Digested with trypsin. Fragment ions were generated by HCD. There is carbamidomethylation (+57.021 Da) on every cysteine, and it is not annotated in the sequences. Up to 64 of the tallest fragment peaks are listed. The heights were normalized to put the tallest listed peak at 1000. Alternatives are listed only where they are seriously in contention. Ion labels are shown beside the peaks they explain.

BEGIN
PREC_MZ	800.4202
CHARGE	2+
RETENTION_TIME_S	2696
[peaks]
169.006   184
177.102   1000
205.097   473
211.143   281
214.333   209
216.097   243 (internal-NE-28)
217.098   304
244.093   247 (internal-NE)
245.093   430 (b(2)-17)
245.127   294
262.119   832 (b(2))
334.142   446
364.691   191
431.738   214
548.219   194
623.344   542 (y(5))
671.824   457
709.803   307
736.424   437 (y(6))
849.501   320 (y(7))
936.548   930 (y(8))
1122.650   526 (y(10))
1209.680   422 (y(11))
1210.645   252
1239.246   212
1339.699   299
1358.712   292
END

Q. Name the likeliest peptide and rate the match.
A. FNESSVSILSELFK
Chance of being right: 99%

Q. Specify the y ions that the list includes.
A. y5, y6, y7, y8, y10 and y11.

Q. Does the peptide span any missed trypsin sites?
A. The peptide contains none.